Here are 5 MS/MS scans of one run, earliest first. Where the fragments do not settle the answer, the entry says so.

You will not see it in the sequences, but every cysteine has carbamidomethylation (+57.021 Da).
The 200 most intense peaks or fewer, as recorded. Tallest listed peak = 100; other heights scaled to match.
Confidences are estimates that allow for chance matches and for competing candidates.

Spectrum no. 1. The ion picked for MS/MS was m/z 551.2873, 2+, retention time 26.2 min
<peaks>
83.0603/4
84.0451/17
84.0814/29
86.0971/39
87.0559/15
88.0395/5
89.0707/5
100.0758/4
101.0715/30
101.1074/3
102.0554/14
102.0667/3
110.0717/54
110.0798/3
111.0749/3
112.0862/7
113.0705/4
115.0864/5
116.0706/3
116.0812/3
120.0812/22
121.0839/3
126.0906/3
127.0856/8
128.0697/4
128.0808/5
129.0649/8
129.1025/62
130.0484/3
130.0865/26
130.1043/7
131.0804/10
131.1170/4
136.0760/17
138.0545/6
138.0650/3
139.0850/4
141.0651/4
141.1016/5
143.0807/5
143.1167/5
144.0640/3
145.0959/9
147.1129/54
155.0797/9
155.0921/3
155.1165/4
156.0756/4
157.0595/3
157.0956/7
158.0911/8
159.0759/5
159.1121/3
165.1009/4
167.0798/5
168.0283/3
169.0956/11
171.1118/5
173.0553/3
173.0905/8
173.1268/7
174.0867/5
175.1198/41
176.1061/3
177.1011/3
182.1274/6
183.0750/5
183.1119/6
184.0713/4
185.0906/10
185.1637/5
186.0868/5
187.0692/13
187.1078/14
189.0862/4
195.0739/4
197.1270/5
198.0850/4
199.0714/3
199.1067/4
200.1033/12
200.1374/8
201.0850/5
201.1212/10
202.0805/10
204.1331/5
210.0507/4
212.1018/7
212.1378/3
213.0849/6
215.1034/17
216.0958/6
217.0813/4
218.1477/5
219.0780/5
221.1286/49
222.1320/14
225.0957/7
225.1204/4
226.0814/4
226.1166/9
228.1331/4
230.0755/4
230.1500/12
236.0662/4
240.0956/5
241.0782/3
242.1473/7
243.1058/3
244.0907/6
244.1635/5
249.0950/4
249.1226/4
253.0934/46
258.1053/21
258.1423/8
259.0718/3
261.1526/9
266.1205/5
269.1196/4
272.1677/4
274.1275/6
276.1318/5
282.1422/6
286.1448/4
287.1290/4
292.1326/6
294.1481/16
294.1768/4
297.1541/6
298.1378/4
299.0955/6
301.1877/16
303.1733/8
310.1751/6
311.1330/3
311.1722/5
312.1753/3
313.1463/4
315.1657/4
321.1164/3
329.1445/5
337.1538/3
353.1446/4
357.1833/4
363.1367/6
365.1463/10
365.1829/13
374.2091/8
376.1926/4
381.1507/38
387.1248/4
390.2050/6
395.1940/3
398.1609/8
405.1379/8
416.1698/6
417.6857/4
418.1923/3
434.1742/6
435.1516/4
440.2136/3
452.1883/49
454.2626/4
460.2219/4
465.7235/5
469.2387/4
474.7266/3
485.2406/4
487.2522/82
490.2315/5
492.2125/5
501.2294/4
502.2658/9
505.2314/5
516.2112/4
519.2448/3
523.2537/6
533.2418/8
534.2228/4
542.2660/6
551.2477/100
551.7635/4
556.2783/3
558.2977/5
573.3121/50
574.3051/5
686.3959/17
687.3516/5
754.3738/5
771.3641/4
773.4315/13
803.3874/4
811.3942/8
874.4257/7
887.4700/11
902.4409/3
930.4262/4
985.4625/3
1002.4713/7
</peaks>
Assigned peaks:
84.05 immonium Q-17
86.10 immonium L/I
87.06 immonium N
101.07 immonium Q
112.09 immonium R-17
158.09 y1-17
175.12 y1
187.11 a2
215.10 b2
303.17 y2
311.13 b3-18
329.14 b3
357.18 y3-17
374.21 y3
398.16 b4-18
416.17 b4
485.24 y4-17
502.27 y4
556.28 y5-17
573.31 y5
686.40 y6
773.43 y7
887.47 y8
985.46 y9-17
Top hit: VN(deam)NSIAQAQR
Posterior probability: 99%

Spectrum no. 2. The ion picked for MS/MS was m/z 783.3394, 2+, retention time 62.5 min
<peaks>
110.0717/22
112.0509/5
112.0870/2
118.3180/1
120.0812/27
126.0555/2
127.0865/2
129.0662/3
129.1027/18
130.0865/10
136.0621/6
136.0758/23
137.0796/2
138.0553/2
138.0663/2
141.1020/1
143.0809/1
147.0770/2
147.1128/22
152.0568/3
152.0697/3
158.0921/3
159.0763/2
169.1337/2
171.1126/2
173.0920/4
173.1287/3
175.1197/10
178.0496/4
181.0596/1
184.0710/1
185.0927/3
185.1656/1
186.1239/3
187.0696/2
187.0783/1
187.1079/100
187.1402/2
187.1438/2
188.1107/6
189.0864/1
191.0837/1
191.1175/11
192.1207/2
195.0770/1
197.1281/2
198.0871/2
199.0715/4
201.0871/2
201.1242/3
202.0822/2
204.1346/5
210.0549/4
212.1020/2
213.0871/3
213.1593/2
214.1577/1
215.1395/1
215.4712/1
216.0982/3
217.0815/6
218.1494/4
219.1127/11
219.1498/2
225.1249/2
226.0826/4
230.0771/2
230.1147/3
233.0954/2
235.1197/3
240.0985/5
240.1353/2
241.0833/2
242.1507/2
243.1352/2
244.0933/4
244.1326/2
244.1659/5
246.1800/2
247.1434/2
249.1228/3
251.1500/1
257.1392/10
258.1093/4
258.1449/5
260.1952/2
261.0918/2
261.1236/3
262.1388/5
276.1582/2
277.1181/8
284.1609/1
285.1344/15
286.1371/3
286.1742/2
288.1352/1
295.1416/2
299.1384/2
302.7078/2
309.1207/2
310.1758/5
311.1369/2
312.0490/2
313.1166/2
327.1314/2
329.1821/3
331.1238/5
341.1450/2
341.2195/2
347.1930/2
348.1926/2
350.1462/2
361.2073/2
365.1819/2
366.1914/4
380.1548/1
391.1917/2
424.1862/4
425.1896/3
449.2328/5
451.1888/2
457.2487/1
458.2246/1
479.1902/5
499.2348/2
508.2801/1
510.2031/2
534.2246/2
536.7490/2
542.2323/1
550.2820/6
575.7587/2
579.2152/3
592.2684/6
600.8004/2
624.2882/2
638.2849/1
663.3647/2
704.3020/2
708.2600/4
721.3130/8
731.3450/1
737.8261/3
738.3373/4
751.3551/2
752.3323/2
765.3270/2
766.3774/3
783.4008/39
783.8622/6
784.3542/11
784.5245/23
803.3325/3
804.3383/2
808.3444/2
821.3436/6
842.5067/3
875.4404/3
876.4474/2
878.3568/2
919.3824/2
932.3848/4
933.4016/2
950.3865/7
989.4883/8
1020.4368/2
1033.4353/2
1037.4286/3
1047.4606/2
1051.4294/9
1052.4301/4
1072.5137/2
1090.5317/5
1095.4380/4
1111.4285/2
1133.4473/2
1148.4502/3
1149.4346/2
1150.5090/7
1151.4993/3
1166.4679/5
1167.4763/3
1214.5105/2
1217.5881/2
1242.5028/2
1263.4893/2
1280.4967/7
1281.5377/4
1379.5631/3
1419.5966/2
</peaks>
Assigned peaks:
110.07 immonium H
187.11 y2
188.11 y2 M+1
202.08 a2
230.08 b2
286.17 y3
299.14 a3
309.12 b3-18
313.12 int(SEN-18)
327.13 b3
331.12 int(SEN)
350.15 int(DPH)
479.19 int(PHDE)
510.20 b9-18(2+)
579.22 b5
708.26 b6
721.31 int(PHDEIE)
803.33 b7-18
804.34 b7-18 M+1
821.34 b7
932.38 b8-18
950.39 b8
1037.43 b9
1148.45 b10-18
1149.43 b10-17
1166.47 b10
1167.48 b10 M+1
1263.49 b11-17
1280.50 b11
1379.56 b12
Top hit: NDPHDEIESENVPA
Posterior probability: 99%

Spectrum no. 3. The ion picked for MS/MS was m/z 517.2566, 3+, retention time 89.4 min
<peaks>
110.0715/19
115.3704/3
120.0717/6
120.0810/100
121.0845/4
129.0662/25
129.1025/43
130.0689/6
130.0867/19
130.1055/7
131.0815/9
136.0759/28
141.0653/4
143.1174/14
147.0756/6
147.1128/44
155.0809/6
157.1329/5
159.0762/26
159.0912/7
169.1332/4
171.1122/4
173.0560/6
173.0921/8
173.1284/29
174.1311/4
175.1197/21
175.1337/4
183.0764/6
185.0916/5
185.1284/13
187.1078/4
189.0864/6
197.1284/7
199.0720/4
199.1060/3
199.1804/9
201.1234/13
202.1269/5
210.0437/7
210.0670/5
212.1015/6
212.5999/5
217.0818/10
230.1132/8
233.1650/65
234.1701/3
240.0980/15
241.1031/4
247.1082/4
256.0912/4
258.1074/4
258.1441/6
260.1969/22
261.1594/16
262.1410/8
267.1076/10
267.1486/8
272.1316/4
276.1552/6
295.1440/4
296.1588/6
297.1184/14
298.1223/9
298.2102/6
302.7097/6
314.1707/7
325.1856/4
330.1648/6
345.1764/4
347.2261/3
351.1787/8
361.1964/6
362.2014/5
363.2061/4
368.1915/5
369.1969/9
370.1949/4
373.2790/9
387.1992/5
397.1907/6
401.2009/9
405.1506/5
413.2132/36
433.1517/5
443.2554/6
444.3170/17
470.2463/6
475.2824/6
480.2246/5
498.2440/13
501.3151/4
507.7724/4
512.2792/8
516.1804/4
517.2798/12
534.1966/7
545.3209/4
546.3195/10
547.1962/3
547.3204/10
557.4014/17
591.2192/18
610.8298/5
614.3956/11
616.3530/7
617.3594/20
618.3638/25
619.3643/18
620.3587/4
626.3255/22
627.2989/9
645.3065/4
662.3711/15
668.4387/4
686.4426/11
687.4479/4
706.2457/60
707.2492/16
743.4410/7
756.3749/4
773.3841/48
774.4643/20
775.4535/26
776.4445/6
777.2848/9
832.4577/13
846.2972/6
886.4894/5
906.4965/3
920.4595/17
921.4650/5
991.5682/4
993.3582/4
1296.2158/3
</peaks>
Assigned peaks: none
Top hit: unknown

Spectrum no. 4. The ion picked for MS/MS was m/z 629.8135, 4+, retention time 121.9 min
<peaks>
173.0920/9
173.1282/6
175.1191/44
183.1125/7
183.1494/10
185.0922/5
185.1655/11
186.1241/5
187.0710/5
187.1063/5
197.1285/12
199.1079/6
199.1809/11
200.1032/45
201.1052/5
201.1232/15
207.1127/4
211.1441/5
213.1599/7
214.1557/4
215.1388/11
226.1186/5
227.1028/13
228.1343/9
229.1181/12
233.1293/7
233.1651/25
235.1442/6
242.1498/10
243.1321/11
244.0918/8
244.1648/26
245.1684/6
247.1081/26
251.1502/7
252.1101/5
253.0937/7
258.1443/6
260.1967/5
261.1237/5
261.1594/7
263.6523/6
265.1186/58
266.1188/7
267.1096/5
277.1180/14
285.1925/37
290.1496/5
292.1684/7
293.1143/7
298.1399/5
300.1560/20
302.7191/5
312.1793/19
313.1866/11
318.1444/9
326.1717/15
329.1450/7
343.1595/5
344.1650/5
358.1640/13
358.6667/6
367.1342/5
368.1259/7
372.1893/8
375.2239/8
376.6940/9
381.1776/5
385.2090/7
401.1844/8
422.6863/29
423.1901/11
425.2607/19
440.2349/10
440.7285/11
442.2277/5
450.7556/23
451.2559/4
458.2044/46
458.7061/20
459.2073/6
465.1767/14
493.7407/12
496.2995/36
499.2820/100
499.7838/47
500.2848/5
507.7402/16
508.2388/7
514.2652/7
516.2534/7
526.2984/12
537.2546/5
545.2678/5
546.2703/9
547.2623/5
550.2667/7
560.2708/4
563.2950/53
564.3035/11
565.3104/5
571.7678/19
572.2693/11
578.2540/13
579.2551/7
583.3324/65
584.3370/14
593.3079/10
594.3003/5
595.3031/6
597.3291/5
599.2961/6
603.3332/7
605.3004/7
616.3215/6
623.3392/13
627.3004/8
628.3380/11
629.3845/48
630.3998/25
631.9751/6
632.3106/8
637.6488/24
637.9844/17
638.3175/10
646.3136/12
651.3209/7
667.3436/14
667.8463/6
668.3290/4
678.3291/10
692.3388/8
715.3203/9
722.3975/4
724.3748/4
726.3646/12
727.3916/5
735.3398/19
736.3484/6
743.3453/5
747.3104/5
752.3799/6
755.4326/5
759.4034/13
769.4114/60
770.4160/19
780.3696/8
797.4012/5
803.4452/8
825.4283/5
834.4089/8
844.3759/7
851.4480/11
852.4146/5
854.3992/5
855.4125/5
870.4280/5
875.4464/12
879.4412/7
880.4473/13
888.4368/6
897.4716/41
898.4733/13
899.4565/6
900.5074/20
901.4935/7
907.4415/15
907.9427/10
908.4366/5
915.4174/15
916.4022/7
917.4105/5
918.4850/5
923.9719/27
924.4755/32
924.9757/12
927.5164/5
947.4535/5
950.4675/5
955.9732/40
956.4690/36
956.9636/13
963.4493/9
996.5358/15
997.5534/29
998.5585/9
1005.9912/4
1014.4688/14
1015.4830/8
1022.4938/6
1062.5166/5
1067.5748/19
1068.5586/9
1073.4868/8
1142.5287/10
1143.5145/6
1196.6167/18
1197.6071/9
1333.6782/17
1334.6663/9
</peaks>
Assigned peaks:
175.12 y1
200.10 b3
201.11 b3 M+1
242.15 int(AGI)
285.19 a4
292.17 y5(2+)
300.16 int(GIE)
312.18 y2
313.19 b4
318.14 int(YPG)
368.13 int(GYM(ox))
376.69 y6-17(2+)
385.21 y6(2+)
425.26 y3
440.23 y7-18(2+)
440.73 y7-17(2+)
442.23 b5
496.30 y4
583.33 y5
584.34 y5 M+1
605.30 b6
637.65 y16(3+)
637.98 y16(3+) M+1
638.32 y16(3+) M+2
667.34 y11(2+)
667.85 y11(2+) M+1
715.32 int(PGYM(ox)IH)
752.38 y6-17
769.41 y6
770.42 y6 M+1
797.40 y13(2+)
870.43 y14-17(2+)
875.45 y15-64(2+)
880.45 y7-17
897.47 y7
898.47 y7 M+1
907.44 y15(2+)
907.94 y15(2+) M+1
908.44 y15(2+) M+2
923.97 y16-64(2+)
924.48 y16-64(2+) M+1
924.98 y16-64(2+) M+2
947.45 y16-17(2+)
955.97 y16(2+)
956.47 y16(2+) M+1
956.96 y16(2+) M+2
996.54 y8
1067.57 y9
1196.62 y10
1333.68 y11
Top hit: AAGIEYPGYM(ox)IHEAVQWSAIHR at M+1
Posterior probability: 80%
Could also be: AAGIEYP(ox)GYMIHEAVQWSAIHR at M+1, probability 15%

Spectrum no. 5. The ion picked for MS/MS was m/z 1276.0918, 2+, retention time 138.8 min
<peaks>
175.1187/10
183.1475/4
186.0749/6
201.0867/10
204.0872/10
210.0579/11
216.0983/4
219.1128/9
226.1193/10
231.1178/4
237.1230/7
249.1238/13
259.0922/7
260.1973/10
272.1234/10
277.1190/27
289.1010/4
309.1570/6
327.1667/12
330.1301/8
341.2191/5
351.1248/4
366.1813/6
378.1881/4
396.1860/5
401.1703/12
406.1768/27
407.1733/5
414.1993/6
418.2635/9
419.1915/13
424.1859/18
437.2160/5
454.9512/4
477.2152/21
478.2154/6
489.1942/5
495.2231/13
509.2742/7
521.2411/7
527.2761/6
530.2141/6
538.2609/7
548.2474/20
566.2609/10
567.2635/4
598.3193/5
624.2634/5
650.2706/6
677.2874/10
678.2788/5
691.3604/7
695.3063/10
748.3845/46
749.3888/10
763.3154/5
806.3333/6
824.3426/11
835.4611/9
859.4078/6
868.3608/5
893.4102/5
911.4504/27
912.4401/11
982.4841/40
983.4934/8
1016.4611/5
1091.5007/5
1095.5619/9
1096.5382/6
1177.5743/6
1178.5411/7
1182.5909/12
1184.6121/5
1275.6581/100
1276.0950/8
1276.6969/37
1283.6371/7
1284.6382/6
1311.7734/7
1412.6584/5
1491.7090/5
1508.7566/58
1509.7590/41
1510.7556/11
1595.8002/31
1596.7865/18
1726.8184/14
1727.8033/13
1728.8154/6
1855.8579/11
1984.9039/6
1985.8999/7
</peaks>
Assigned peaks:
201.09 int(AE)
216.10 int(GGT)
219.11 int(FA)
226.12 int(PQ)
249.12 a2
259.09 int(EE)
260.20 y2
272.12 int(AAE)
277.12 b2
309.16 int(PQT-18)
327.17 int(PQT)
330.13 int(AEE)
366.18 int(FFA)
396.19 a3
406.18 b3-18
414.20 int(SPQT)
418.26 y4
419.19 int(FAAE)
424.19 b3
437.22 int(FFAA)
477.22 b4-18
478.22 b4-18 M+1
495.22 b4
538.26 a5
548.25 b5-18
566.26 b5
567.26 b5 M+1
598.32 int(PQTSIA)
677.29 b6-18
691.36 y7
695.31 b6
748.38 y8
749.39 y8 M+1
806.33 b7-18
824.34 b7
911.45 y9
982.48 y10
983.49 y10 M+1
1095.56 y11
1182.59 y12
1283.64 y13
1284.64 y13 M+1
1491.71 y15-17
1508.76 y15
1509.76 y15 M+1
1510.76 y15 M+2
1595.80 y16
1726.82 y17
1855.86 y18
1984.90 y19
1985.90 y19 M+1
Top hit: EFFAAEEMSPQTSIAYGGTDSAIK at M+1
Posterior probability: 99%

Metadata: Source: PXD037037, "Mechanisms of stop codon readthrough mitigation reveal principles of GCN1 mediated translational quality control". Species listed for the study: Caenorhabditis elegans and Homo sapiens. The enzyme used for digestion was trypsin. Instrument used: Q Exactive HF. Fragmentation used: HCD.